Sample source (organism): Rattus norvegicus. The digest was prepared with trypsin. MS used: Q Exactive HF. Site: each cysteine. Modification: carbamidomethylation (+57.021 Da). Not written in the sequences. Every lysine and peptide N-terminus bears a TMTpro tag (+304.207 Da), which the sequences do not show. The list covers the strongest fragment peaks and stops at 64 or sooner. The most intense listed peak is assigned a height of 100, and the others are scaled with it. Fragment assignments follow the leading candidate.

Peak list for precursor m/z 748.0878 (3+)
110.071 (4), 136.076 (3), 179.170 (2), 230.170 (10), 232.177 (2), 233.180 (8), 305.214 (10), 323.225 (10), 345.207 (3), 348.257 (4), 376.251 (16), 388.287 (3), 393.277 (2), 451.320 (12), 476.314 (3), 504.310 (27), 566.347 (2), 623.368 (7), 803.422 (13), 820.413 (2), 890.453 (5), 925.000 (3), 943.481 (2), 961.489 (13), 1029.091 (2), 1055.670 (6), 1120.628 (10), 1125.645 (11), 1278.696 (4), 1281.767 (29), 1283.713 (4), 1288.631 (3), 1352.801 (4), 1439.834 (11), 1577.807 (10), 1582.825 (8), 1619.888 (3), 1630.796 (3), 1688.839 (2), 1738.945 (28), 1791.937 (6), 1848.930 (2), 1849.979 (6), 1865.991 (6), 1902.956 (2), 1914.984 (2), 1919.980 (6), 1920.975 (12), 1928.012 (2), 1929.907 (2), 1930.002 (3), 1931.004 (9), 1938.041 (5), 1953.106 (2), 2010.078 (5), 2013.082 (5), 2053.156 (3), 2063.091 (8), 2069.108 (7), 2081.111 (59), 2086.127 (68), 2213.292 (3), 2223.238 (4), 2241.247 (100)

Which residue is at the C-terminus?
Residue: lysine (K).

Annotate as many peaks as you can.
451.320: y1 +K; 566.347: y2 +N[+0.9840]; 623.368: y3 +G; 1055.670: y4 +K; 1281.767: y6 +PE; 1352.801: y7 +A; 1439.834: y8 +S; 1738.945: y11 +PSD; 376.251: b1 +A; 504.310: b2 +Q; 803.422: b5 +PSD; 890.453: b6 +S; 961.489: b7 +A; 1619.888: b10 +PEK; 1791.937: b12 +GN[+0.9840]; 1849.979: y12-NH3; 925.000: y12-H2O++; 943.481: b7-H2O; 348.257: a1; 476.314: a2; 305.214: intact tag

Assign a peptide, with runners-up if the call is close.
AQPSDSAPEKGN[+0.9840]K [very high, 99%]

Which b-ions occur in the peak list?
b1, b2, b5, b6, b7, b10 and b12.

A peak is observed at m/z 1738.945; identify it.
It is y11 at m/z 1738.945: the last 11 residues (PSDSAPEKGNK), charge 1+.